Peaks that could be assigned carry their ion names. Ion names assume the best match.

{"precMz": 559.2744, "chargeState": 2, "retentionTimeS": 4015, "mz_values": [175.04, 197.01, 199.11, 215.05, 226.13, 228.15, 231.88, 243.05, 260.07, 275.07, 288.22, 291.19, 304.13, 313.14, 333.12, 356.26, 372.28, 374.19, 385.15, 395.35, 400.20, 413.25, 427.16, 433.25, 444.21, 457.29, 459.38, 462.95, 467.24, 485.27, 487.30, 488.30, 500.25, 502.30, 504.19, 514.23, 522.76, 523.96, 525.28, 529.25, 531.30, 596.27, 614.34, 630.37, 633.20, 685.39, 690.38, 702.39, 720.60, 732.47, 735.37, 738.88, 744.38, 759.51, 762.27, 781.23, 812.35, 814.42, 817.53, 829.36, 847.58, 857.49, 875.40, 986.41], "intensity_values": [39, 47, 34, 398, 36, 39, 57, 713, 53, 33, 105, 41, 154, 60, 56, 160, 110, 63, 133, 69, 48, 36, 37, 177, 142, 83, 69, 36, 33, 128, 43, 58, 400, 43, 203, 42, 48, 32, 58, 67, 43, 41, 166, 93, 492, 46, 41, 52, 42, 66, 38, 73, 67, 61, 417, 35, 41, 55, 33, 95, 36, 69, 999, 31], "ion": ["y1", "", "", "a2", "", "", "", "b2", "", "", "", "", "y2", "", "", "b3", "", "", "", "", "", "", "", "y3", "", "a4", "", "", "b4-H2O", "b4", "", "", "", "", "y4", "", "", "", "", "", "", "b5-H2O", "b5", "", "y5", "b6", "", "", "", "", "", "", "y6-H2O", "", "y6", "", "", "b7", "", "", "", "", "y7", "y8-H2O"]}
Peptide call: LELEEAEER (prob. 99%)
Theoretical neutral mass: 1116.5299 Da
Mass error: +3.9 ppm
Share of listed intensity explained: 60%
Cleavages seen: 7 of 8
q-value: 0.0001

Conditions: The sample was prepared from Leishmania donovani. Sample conditions: strain: HU3; material: promastigote cells; time: mid-logarithmic growth phase; medium: RPMI with 10% fetal bovine serum and hemin. The enzyme used for digestion was trypsin. Instrument of acquisition: LTQ Orbitrap Velos. Fragment masses are of low resolution, good to about 0.5 m/z.